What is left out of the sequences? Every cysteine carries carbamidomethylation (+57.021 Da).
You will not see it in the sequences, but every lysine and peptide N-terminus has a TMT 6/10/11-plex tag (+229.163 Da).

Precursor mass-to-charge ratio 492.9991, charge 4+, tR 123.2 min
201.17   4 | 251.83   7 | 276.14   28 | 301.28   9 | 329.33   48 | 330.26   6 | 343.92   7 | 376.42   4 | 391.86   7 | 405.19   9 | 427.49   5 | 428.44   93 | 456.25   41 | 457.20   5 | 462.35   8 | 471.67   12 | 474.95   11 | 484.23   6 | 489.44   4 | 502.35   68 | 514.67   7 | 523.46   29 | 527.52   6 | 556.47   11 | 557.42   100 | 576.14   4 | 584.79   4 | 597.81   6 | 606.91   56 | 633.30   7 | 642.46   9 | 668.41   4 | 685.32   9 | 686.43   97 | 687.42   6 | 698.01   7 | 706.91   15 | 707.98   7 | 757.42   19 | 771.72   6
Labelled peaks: 251.83 y4(2+) | 276.14 y2 | 301.28 a1 | 329.33 b1 | 405.19 y3 | 428.44 b2 | 462.35 b7-H2O(2+) | 471.67 b7(2+) | 484.23 y4-H2O | 502.35 y4 | 557.42 b3 | 597.81 y10-H2O(2+) | 606.91 y10(2+) | 642.46 y11(2+) | 668.41 b4-H2O | 686.43 b4 | 687.42 b4 isotope | 706.91 y12(2+) | 757.42 b5
Top hit: VVEEAPSIFLDPETR and a calcium ion in place of two protons (+37.947 Da), position not fixed by the fragments
Assignment confidence: 0.90
Close rivals: none
Taxon: Mus musculus
Measured neutral mass: 1967.967 Da

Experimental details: The sample material stems from Mus musculus. Protease: trypsin. Tandem mass spectra were obtained on Orbitrap Fusion by means of CID fragmentation. Fragments were measured at unit resolution, so match them within 0.5 m/z.